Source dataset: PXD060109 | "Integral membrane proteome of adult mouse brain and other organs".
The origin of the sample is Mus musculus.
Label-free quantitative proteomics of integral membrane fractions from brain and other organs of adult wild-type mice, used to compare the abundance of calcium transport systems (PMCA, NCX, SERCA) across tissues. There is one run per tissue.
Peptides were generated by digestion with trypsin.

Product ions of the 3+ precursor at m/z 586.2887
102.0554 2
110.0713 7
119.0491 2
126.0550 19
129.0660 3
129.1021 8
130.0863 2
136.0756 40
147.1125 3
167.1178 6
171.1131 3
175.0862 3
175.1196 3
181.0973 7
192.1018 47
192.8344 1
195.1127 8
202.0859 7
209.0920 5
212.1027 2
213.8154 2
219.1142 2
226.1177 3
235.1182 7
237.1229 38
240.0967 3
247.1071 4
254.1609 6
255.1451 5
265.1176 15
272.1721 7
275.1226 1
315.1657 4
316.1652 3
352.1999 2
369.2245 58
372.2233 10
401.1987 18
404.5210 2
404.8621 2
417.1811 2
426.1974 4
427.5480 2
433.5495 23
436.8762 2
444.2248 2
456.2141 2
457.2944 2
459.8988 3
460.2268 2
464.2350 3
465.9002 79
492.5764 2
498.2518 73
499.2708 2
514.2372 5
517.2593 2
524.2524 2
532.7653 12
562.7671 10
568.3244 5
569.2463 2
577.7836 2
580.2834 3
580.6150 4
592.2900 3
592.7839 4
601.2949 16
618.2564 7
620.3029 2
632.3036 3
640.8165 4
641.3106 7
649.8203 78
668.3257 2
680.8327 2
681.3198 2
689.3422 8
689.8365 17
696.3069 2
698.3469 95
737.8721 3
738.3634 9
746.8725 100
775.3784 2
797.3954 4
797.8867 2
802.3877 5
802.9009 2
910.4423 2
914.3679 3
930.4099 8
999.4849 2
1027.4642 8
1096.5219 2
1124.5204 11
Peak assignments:
102.0554 imm E
110.0713 imm H
136.0756 imm Y
167.1178 int(PP-CO)
195.1127 int(PP)
235.1182 int(PH)
237.1229 a2
247.1071 b2-H2O
254.1609 y2-H2O
255.1451 y2-NH3
265.1176 b2
272.1721 y2
275.1226 int(HH)
352.1999 y3-NH3
369.2245 y3
464.2350 y8++
465.9002 y12+++
498.2518 y13+++
524.2524 y9-NH3++
532.7653 y9++
580.2834 p-H2O+++
580.6150 p-NH3+++
592.2900 y10-H2O++
592.7839 y10-NH3++
601.2949 y10++
640.8165 y11-H2O++
641.3106 y11-NH3++
649.8203 y11++
689.3422 y12-H2O++
689.8365 y12-NH3++
698.3469 y12++
737.8721 y13-H2O++
738.3634 y13-NH3++
746.8725 y13++
797.3954 y14++
910.4423 y8-NH3
Interpretation: YTPPPHHSGREEPRP (99%)
PTMs: none; Theoretical neutral mass: 1755.8441 Da; Explained intensity: 71%; Cleavages seen: 9 of 14; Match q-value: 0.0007; Protein match: NADH dehydrogenase [ubiquinone] iron-sulfur protein 5 (Ndufs5, Q99LY9)